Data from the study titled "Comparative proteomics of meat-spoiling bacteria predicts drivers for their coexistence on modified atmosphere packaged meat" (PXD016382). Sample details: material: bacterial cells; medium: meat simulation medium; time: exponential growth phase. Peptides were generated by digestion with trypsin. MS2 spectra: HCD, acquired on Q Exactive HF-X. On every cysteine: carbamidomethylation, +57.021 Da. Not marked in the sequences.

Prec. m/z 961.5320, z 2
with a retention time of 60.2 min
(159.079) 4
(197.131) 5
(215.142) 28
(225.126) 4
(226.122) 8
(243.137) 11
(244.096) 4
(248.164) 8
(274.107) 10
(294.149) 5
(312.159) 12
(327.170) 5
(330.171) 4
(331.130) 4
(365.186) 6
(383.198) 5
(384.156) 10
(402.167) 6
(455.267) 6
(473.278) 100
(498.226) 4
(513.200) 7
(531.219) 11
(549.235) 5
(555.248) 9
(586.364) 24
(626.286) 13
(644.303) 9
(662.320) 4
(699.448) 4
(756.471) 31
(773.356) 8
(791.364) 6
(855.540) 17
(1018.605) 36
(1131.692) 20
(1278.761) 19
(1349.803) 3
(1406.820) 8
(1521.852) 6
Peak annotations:
- y2 +TK, 248.16
- y4 +PQ, 473.28
- y5 +L, 586.36
- y6 +I, 699.45
- y7 +G, 756.47
- y8 +V, 855.54
- y9 +Y, 1018.61
- y10 +I, 1131.69
- y11 +F, 1278.76
- y12 +A, 1349.80
- y13 +G, 1406.82
- y14 +D, 1521.85
- b2 +EI, 243.14
- b3 +S, 330.17
- b7, 644.30
- b8 +F, 791.36
- y4-H2O, 455.27
- b2-H2O, 225.13
- b3-H2O, 312.16
- b4-H2O, 383.20
- b5-H2O, 498.23
- b6-H2O, 555.25
- b7-H2O, 626.29
- b8-H2O, 773.36
- a2, 215.14
- SA internal, 159.08
- PQ internal, 226.12
- ADG internal, 244.10
- SAD internal, 274.11
- PQT internal, 327.17
- SADG internal, 331.13
Candidates, best first:
1) EISADGAFIYVGILPQTK	0.99
Error: +15.5 ppm
Backbone bonds with an ion: 14 of 17
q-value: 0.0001
Species: Carnobacterium maltaromaticum
Precursor neutral mass: 1921.049 Da